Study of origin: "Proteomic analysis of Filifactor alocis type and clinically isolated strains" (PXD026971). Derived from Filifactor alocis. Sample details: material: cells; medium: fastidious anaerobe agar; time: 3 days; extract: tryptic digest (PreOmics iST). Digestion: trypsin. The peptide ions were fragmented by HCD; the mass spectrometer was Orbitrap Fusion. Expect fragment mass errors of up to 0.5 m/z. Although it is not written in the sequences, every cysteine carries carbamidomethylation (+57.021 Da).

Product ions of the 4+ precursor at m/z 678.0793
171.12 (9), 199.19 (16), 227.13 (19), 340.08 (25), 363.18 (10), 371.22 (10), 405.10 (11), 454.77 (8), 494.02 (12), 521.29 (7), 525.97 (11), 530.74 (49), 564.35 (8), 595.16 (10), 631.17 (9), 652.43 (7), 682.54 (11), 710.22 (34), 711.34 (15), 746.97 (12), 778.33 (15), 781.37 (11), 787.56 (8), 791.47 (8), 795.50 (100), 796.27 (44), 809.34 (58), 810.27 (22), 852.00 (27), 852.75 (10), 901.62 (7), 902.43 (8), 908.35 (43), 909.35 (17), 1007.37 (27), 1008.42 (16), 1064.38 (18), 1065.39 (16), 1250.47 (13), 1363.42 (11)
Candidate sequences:
* AHEEGADVVVLPELWNTAFHMSEK, probability 99%
Modifications: none | Elemental formula: C121H181N31O38S | Mass error: -0.9 ppm | Cleavages seen: 15 of 23 | Source protein: Hydrolase, carbon-nitrogen family (HMPREF0389_00106, D6GRA1) | Residues: 29-52 | Measured neutral mass: 2708.288 Da | Order not fixed by the main ion series: A1-E3, E4-A6, N16-A18, S22-K24
What each peak is:
- 363.18: y3
- 405.10: b8^2+
- 454.77: b9^2+
- 494.02: y4
- 530.74: y13^3+
- 595.16: b6
- 631.17: y5
- 682.54: y11^2+
- 710.22: b7
- 711.34: b7 13C
- 746.97: y12^2+
- 778.33: y6
- 791.47: y21^3+
- 795.50: y13^2+
- 809.34: b8
- 810.27: b8 13C
- 852.00: y14^2+
- 901.62: y15^2+
- 908.35: b9
- 909.35: b9 13C
- 1007.37: b10
- 1008.42: b10 13C
- 1064.38: y9
- 1250.47: y10
- 1363.42: y11